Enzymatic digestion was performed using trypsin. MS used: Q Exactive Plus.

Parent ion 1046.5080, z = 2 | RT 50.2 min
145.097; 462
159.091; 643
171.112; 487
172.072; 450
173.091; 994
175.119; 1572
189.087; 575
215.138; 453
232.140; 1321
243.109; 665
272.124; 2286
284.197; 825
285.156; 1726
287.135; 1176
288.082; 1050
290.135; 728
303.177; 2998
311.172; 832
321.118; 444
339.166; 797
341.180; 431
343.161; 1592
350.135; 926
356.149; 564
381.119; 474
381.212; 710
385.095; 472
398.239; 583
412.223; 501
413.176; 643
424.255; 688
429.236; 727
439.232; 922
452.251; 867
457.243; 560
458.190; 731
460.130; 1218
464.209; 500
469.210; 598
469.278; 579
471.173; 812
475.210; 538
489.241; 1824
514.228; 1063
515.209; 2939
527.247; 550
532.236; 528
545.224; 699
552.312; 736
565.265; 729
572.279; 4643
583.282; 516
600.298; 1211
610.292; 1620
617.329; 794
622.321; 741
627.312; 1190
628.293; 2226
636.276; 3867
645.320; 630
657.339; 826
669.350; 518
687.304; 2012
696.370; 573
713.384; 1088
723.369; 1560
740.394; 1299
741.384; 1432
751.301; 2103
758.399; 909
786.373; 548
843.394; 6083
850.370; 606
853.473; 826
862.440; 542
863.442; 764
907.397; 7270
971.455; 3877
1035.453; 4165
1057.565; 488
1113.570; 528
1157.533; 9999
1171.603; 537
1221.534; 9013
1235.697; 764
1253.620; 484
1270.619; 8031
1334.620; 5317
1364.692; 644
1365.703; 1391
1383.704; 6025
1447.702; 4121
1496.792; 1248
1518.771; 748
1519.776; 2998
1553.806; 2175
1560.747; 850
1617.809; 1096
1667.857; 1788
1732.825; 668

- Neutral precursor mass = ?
  2091.001 Da, found by subtracting 1.00728 from the m/z and multiplying the difference by 2.

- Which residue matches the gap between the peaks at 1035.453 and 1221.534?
  With a residue mass of 186.079, tryptophan (W) matches the gap of 186.081.

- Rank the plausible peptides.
  TSTANGLLLWQGVDM(+15.99)GEAGR
Reliability: 99%
Alternative assignments: none

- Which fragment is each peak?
  145.097 = TA-CO internal, 159.091 = imm(W), 171.112 = GL internal, 172.072 = NG internal, 173.091 = TA internal, 175.119 = y1, 189.087 = b2, 232.140 = y2, 243.109 = ANG internal, 272.124 = b3-H2O, 284.197 = GLL internal, 285.156 = NGL internal, 287.135 = TAN internal, 290.135 = b3, 303.177 = y3, 343.161 = b4-H2O, 398.239 = NGLL internal, 458.190 = b5-NH3, 475.210 = b5, 489.241 = y5, 514.228 = b6-H2O, 515.209 = b6-NH3, 532.236 = b6, 572.279 = y6-CH4SO, 617.329 = a7, 627.312 = b7-H2O, 628.293 = b7-NH3, 636.276 = y6, 645.320 = b7, 687.304 = y7-CH4SO, 740.394 = b8-H2O, 741.384 = b8-NH3, 751.301 = y7, 758.399 = b8, 786.373 = y8-CH4SO, 843.394 = y9-CH4SO, 850.370 = y8, 853.473 = b9-H2O, 907.397 = y9, 971.455 = y10-CH4SO, 1035.453 = y10, 1057.565 = b10, 1157.533 = y11-CH4SO, 1221.534 = y11, 1270.619 = y12-CH4SO, 1334.620 = y12, 1383.704 = y13-CH4SO, 1447.702 = y13, 1496.792 = y14-CH4SO, 1553.806 = y15-CH4SO, 1617.809 = y15, 1667.857 = y16-CH4SO

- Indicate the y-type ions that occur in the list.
  y1, y2, y3, y5, y6, y7, y8, y9, y10, y11, y12, y13 and y15.